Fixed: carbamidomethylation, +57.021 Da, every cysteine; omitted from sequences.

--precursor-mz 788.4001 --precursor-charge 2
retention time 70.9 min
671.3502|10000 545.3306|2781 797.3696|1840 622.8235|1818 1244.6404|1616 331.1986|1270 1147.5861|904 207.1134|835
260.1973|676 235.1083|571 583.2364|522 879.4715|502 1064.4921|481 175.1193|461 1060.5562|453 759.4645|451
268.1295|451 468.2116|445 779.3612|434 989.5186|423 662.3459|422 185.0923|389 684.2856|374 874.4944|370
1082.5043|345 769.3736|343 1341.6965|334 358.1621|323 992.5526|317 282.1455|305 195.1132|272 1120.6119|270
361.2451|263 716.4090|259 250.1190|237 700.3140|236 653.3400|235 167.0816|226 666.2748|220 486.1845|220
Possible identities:
  YAPPSADDTIPSTLK, 99%
Mods: none | Theoretical neutral mass: 1574.7828 Da | Precursor mass error: +1.8 ppm | Share of listed intensity explained: 74% | Bond coverage: 10 of 14 | Observed mass: 1574.786 Da
Peak identities: {"y2": 260.1973, "y3": 361.2451, "y5": 545.3306, "y7": 759.4645, "y8": 874.4944, "y9": 989.5186, "y10": 1060.5562, "y11": 1147.5861, "y12": 1244.6404, "y12²⁺": 622.8235, "y13": 1341.6965, "y13²⁺": 671.3502, "b2": 235.1083, "y13-H2O²⁺": 662.3459, "a2": 207.1134, "internal PS-H2O": 167.0816, "internal PS": 185.0923, "internal PP": 195.1132, "internal PPS": 282.1455, "internal PPSAD": 468.2116, "internal PSADD": 486.1845, "internal PPSADD": 583.2364}

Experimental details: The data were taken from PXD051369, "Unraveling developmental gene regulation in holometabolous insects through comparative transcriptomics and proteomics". The specimen is from Bombyx mori. Experimental condition: material: whole animal; time: pupa, day 3 post-pupation; stage: pupa. The protease used was trypsin. MS2 spectra: HCD, acquired on Orbitrap Exploris 480.